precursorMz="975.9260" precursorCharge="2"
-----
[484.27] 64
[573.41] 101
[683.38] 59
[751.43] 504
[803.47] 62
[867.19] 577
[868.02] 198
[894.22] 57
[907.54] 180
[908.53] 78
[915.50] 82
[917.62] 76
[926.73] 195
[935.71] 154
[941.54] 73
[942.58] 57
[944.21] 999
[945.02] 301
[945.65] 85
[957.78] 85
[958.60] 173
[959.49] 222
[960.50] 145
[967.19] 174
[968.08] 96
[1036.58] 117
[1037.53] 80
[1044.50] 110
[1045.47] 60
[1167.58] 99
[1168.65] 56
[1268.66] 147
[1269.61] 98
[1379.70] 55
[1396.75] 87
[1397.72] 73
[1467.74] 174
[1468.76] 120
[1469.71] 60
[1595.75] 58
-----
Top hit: AM(+15.99)HQAQTMEGCSSPMVVK
Estimated probability: 0.99
Matched intensity: 43%
From protein: CUGBP Elav-like family member 1 (CELF1, Q92879)
Residues whose order the peaks leave open: A1-M2, G10-S13, P14-K18
Fragment matches: 867.19: y16²⁺ | 907.54: y9 | 1467.74: y14 | 967.19: precursor-H2O²⁺ | 1268.66: y12 | 1468.76: y14+i | 1036.58: y10 | 1044.50: b9 | 573.41: y5 | 1167.58: y11 | 1269.61: y12+i | 1396.75: y13 | 915.50: b8 | 1037.53: y10+i | 908.53: y9+i | 1397.72: y13+i | 484.27: b4 | 1045.47: b9+i | 683.38: b6 | 1595.75: y15 | 1168.65: y11+i | 1379.70: y13-NH3

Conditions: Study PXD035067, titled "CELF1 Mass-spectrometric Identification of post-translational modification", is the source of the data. The sample was sourced from Homo sapiens. The study asks how phosphorylation controls the stability of the RNA-binding protein CELF1 during epithelial-to-mesenchymal transition of breast epithelial cells. GFP-tagged CELF1 was expressed in MCF-10A cells treated with TGF-beta and the proteasome inhibitor MG-132, pulled down with GFP-trap, gel-purified and digested separately with trypsin or chymotrypsin to map post-translational modification sites. Sample details: strain: MCF-10A; material: cells, GFP-CELF1 immunoprecipitate gel band; genotype: overexpression of GFP-tagged wild-type CELF1; extract: trypsin digest. The protein sample was treated with trypsin for digestion. Note that the data were acquired on Orbitrap Fusion Lumos with CID fragmentation. Fragments were measured at unit resolution, so match them within 0.5 m/z.